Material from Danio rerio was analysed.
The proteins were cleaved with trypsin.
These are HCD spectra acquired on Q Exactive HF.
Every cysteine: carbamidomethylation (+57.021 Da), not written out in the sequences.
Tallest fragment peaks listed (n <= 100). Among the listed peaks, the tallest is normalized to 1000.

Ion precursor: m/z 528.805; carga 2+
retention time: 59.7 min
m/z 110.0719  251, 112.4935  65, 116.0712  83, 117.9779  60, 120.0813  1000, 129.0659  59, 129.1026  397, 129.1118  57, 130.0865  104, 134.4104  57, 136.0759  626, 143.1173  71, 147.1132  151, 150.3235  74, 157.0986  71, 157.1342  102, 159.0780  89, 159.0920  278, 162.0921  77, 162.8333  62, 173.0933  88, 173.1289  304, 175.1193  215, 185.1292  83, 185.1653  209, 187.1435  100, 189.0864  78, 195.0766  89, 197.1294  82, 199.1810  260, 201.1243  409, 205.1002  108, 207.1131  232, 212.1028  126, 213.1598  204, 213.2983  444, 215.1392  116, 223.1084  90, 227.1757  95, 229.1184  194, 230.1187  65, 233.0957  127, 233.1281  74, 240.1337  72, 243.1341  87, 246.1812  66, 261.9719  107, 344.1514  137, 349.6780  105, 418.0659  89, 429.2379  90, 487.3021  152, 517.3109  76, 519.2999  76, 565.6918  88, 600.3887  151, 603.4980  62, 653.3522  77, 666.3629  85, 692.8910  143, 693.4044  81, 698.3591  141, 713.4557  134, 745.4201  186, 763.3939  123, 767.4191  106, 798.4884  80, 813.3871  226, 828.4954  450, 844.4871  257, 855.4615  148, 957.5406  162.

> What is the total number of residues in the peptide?
A total of 9 residues.

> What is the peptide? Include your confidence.
VEDLIQALR (secure)

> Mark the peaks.
y1 175.12, a2 201.12, b2 229.12, b3 344.15, y4 487.30, y5 600.39, b6 698.36, y6 713.46, y7 828.50, y8 957.54

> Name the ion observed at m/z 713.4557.
Peak m/z 713.4557 -> y6: the last 6 residues (LIQALR), charge 1+.

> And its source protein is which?
FAS-associated death domain protein (fadd, A0A0R4IXF0), residues 166 to 174.

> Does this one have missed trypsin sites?
None were missed.